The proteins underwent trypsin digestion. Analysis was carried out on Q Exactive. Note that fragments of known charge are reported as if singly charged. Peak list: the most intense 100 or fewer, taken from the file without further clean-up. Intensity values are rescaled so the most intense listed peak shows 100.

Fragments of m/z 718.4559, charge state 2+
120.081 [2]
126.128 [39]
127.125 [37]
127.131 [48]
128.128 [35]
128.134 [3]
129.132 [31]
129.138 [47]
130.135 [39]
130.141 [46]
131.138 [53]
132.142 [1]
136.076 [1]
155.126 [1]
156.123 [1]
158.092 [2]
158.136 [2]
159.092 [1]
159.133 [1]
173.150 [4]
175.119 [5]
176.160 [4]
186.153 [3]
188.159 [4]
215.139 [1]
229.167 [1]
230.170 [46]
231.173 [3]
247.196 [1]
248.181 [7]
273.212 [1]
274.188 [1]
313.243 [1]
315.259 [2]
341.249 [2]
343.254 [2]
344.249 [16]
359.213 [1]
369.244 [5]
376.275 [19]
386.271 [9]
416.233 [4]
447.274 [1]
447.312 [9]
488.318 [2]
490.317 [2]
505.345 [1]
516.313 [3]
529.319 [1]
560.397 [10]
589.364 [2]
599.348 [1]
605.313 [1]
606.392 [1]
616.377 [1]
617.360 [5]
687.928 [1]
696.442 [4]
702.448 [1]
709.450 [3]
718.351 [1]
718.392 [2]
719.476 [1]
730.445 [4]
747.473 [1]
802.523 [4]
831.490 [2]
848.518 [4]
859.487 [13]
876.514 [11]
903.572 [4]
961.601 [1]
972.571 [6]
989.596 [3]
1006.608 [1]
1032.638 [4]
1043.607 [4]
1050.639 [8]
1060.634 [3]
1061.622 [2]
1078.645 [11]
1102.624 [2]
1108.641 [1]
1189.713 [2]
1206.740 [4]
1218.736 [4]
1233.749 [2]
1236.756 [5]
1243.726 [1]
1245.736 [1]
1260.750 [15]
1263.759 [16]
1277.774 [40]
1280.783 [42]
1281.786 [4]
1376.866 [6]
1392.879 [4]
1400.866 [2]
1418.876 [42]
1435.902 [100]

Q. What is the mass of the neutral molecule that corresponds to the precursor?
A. It is 1434.897 Da, since (m/z − 1.00728) × 2 gives that value.

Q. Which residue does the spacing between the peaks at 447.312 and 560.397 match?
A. The peaks are 113.085 apart, matching leucine or isoleucine (L/I) with residue mass 113.084.

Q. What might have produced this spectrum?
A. (tmt)-RFTLELAK(tmt)
Match confidence: near certain, 99%
Could also be: none in contention

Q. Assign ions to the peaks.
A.
376.28	y_1
447.31	y_2
560.40	y_3
802.52	y_5
903.57	y_6
1050.64	y_7
386.27	b_1
747.47	b_4
876.51	b_5
989.60	b_6
1060.63	b_7
516.31	b_2-NH3
616.38	b_3-H2O
617.36	b_3-NH3
730.45	b_4-NH3
859.49	b_5-NH3
972.57	b_6-NH3
1043.61	b_7-NH3
505.35	a_2
606.39	a_3
719.48	a_4
848.52	a_5
961.60	a_6
1032.64	a_7
709.45	p-H2O^2
1435.90	p
120.08	immonium F
230.17	intact tag
126.13	reporter ion
127.13	reporter ion
127.13	reporter ion
128.13	reporter ion
128.13	reporter ion
129.13	reporter ion
129.14	reporter ion
130.14	reporter ion
130.14	reporter ion
131.14	reporter ion
132.14	reporter ion 13C
231.17	intact tag 13C